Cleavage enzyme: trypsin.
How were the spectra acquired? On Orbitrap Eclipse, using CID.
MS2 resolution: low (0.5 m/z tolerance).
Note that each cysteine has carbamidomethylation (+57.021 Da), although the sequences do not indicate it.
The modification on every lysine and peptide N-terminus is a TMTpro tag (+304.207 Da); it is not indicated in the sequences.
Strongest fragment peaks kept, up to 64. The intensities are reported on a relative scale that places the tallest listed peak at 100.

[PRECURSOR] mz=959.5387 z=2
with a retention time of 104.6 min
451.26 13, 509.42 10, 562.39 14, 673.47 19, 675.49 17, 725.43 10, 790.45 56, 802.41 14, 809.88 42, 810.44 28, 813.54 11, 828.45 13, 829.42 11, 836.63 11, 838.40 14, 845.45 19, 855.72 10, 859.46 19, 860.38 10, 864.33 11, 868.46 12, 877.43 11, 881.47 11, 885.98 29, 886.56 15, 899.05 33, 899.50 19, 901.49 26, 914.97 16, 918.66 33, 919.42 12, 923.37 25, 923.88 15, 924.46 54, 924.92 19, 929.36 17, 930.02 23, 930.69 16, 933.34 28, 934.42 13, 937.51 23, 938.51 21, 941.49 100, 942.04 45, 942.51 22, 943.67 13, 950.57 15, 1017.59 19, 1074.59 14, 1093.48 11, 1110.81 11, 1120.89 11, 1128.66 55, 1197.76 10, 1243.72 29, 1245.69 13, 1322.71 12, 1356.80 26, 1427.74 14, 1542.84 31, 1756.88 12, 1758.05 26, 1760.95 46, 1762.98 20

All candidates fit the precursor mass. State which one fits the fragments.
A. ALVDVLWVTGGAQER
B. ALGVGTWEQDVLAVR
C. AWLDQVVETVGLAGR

C, peptide AWLDQVVETVGLAGR.

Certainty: 0.99
Fragment ions: 451.26 [y9++], 562.39 [b2], 673.47 [y7], 675.49 [b3], 790.45 [b4], 802.41 [y8], 901.49 [y9 or b5-NH3], 918.66 [b5], 950.57 [precursor-H2O++], 1017.59 [b6], 1128.66 [y11], 1243.72 [y12], 1245.69 [b8], 1356.80 [y13], 1427.74 [b10-H2O], 1542.84 [y14]